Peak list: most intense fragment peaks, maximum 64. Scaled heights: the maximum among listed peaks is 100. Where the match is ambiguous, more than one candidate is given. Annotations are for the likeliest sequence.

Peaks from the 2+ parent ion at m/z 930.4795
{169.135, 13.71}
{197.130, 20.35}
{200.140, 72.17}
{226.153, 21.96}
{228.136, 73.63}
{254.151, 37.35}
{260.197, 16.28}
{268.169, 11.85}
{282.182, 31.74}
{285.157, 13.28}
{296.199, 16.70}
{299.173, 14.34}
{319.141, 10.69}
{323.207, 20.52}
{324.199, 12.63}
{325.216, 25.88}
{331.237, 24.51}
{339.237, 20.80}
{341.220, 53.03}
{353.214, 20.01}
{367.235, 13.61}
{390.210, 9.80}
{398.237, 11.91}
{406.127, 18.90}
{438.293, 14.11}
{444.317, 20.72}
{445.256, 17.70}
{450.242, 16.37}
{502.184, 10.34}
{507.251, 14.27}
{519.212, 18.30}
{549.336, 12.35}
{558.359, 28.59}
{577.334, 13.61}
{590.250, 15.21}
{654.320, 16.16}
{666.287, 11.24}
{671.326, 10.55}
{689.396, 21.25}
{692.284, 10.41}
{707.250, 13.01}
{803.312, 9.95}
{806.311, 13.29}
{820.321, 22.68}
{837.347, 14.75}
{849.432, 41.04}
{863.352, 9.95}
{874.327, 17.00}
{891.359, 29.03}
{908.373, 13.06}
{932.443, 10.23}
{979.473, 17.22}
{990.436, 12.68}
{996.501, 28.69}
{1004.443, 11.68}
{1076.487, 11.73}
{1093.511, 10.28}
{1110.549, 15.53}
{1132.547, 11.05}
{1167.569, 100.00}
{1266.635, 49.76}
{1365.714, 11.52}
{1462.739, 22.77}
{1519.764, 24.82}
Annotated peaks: 169.135 (int(PV-28)), 197.130 (int(PV)), 200.140 (a2), 228.136 (b2), 254.151 (int(GPV)), 260.197 (y2), 296.199 (int(PVV)), 299.173 (int(NLA)), 319.141 (int(GNF)), 323.207 (b3-18), 331.237 (y3), 341.220 (b3), 367.235 (int(LGPV)), 398.237 (b4), 444.317 (y4), 558.359 (y5), 577.334 (b6-17), 689.396 (y6), 849.432 (y7), 979.473 (y8-17), 996.501 (y8), 1093.511 (y9-17), 1110.549 (y9), 1167.569 (y10), 1266.635 (y11), 1365.714 (y12), 1462.739 (y13), 1519.764 (y14)
Sequences that fit: {"NLLGPVVGNFC[Carbamidomethyl]MNLAIK": "confident, 99%"}
Mods: carbamidomethylation on C11 | Monoisotopic mass: 1858.9797 Da | Precursor error: -19.0 ppm | Measured neutral mass: 1858.944 Da | Residues whose order the peaks leave open: N1-L2, I16-K17

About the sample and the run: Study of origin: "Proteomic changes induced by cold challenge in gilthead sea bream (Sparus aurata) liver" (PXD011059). The sample analysed here came from Sparus aurata. Liver lysed in urea/thiourea/CHAPS buffer with TissueLyser; filter-aided sample preparation (reduction, alkylation, trypsin); nanoLC (NanoAcquity) coupled to Q-TOF Ultima MS/MS; Sequest-HT in Proteome Discoverer; label-free quantification. Sample conditions: material: liver (pool of three fish); time: t1 (end of 4-week cooling to 11 °C); medium: experimental feed formulation; setting: recirculating aquaculture system tanks; extract: urea/thiourea/CHAPS protein extract, filter-aided tryptic digest. Protease used: trypsin. The mass spectrometer was Q-Tof Ultima.